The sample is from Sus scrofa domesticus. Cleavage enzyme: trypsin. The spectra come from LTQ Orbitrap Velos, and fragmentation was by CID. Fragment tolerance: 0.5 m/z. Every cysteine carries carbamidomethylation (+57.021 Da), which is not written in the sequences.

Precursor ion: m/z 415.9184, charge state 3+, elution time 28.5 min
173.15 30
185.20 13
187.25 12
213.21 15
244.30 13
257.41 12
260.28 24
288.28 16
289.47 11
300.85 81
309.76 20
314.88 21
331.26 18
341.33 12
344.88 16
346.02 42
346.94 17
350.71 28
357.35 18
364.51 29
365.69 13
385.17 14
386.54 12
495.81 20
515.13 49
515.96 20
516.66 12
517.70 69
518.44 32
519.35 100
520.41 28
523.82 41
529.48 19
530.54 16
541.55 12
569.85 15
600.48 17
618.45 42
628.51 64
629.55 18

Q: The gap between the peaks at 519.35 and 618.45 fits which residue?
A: Between the peaks lies a gap of 99.10, matching valine (V), for which the residue mass is 99.07.

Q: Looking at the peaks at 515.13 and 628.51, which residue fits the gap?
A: A gap of 113.38 fits leucine or isoleucine (L/I), residue mass 113.08.

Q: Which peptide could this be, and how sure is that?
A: GEKTVLVTGTIK
Conf.: 98%

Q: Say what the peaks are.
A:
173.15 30 none
185.20 13 none
187.25 12 b2
213.21 15 none
244.30 13 none
257.41 12 none
260.28 24 y2
288.28 16 none
289.47 11 none
300.85 81 none
309.76 20 y6++
314.88 21 b6++
331.26 18 none
341.33 12 none
344.88 16 none
346.02 42 none
346.94 17 none
350.71 28 none
357.35 18 none
364.51 29 b7++
365.69 13 none
385.17 14 none
386.54 12 none
495.81 20 none
515.13 49 b5
515.96 20 b5 iso1
516.66 12 none
517.70 69 none
518.44 32 none
519.35 100 y5
520.41 28 y5 iso1
523.82 41 none
529.48 19 none
530.54 16 none
541.55 12 none
569.85 15 none
600.48 17 none
618.45 42 y6
628.51 64 b6
629.55 18 b6 iso1

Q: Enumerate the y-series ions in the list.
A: y2, y5 and y6.